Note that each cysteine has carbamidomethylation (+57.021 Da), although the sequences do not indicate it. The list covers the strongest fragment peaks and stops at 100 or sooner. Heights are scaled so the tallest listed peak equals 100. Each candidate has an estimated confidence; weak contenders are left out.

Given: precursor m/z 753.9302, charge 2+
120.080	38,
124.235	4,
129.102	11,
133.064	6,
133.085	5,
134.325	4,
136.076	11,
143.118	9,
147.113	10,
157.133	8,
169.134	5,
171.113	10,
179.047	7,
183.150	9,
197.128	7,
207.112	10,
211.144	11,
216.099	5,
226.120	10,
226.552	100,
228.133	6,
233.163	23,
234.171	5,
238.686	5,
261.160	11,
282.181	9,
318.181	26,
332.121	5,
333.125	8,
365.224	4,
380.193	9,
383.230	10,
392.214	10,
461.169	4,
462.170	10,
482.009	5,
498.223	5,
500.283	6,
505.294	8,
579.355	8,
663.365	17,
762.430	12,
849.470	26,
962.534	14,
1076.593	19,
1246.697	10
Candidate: LFGLNLSVGTIGSTK
Probability correct: 0.99
Modified residues: none
Formula: C68H115N17O21
Monoisotopic mass: 1505.8453 Da
Precursor mass error: +0.3 ppm
Bond coverage: 9 of 14
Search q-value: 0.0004
Protein match: MetA-pathway of phenol degradation (CBS1_03560, A0ABX5QRA2)
Protein positions: 65-79
Precursor neutral mass: 1505.846 Da
Stretches of unproven order: L1-F2, N5-L6, G9-T10, G12-T14
Matched peaks: y1 at 147.113; y4 at 392.214; y5 at 505.294; y7 at 663.365; y8 at 762.430; y9 at 849.470; y11 at 1076.593; y13 at 1246.697; b2 at 261.160; b3 at 318.181; y1-H2O at 129.102; a2 at 233.163; int(GL-CO) at 143.118; int(GL) at 171.113; int(LN) at 228.133; imm(F) at 120.080

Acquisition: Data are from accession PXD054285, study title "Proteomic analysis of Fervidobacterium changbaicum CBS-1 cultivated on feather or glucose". The sample was taken from Fervidobacterium changbaicum. Sample details: strain: CBS-1; genome: CP026721. The peptides come from proteins digested with trypsin. Data acquired on Orbitrap Exploris 480.